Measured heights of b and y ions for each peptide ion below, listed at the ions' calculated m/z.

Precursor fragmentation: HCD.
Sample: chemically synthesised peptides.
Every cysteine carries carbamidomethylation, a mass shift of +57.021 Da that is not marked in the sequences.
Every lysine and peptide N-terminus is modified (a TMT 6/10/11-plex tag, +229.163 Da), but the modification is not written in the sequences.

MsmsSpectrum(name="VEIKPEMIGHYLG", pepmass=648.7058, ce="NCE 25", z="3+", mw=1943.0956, mz=[189.12,352.19,458.28,464.82,489.25,546.27,577.86,643.38,699.93,728.44,796.97,878.50], intensity=[7,17,3,17,7,7,10,50,30,100,93,7], annotation=["y_2","y_3","b_2","b_4++","y_4","y_5","b_6++","b_7++","b_8++","b_9++","b_10++","b_11++"])

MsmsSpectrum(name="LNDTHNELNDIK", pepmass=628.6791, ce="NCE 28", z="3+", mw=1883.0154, mz=[376.28,405.72,462.74,489.36,527.26,572.32,583.80,604.39,606.33,640.83,656.86,673.37,698.34,718.43,754.88,810.43,831.51,960.56,1074.60], intensity=[30,18,41,30,100,41,45,25,5,20,30,16,34,52,7,11,23,9,9], annotation=["y_1","b_5++","b_6++","y_2","b_7++","b_3","b_8++","y_3","y_8++","b_9++","y_9++","b_4","b_10++","y_4","b_11++","b_5","y_5","y_6","y_7"])

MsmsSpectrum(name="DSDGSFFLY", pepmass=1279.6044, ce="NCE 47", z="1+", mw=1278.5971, mz=[182.08,345.20,432.23,547.26,604.28,691.31,838.38], intensity=[2,63,18,100,42,24,1], annotation=["y_1","b_1","b_2","b_3","b_4","b_5","b_6"])

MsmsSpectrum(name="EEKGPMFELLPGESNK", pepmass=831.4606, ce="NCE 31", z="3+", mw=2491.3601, mz=[359.21,376.28,423.26,430.74,451.77,487.28,488.26,490.32,500.30,565.82,577.35,639.35,703.87,706.39,760.42,763.41,816.96,845.51,860.47,902.53,958.52,973.55,1086.64,1215.68,1406.74,1519.82,1632.91], intensity=[2,8,2,40,2,5,2,4,1,9,11,12,81,4,100,12,75,2,92,1,1,7,3,1,1,1,1], annotation=["b_1","y_1","b_3++","y_6++","b_4++","y_7++","b_2","y_2","b_5++","b_6++","y_3","b_7++","b_8++","y_4","b_9++","y_5","b_10++","b_3","y_6","b_4","b_13++","y_7","y_8","y_9","b_8","b_9","b_10"])

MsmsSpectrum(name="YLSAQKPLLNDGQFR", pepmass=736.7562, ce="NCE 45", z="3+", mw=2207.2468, mz=[175.12,322.19,393.23,450.25,506.32,507.27,575.36,593.35,622.29,623.88,664.39,680.42,736.34,792.45,808.46,849.42,962.51,1059.56], intensity=[37,8,56,3,26,100,23,28,5,2,15,4,4,14,1,5,3,15], annotation=["y_1","y_2","b_1","y_3","b_2","y_4","b_6++","b_3","y_5","b_7++","b_4","b_8++","y_6","b_5","y_12++","y_7","y_8","y_9"])

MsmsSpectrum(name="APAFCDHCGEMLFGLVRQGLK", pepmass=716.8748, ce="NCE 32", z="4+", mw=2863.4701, mz=[301.21,376.28,469.30,489.36,514.74,546.38,550.36,594.76,616.37,623.27,623.90,658.69,674.44,680.44,687.79,697.03,731.02,745.96,750.38,753.31,776.40,809.85,838.99,855.43,891.42,911.90,919.00,987.53], intensity=[17,13,12,4,54,7,16,49,15,12,25,41,7,22,39,11,7,38,7,16,4,12,100,23,38,8,78,6], annotation=["b_1","y_1","b_3","y_2","b_7++","y_3","y_8++","b_8++","b_4","b_9++","y_9++","y_15+++","y_4","y_10++","b_10++","y_16+++","b_17+++","y_11++","y_17+++","b_11++","b_5","b_12++","y_13++","y_20+++","b_6","b_14++","y_14++","y_15++"])

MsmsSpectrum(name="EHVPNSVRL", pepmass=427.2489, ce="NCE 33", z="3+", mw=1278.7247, mz=[248.64,288.20,298.17,343.20,359.21,387.27,474.30,496.27,588.35,595.34,685.40], intensity=[19,2,2,20,30,2,12,100,25,13,43], annotation=["b_2++","y_2","b_3++","y_6++","b_1","y_3","y_4","b_2","y_5","b_3","y_6"])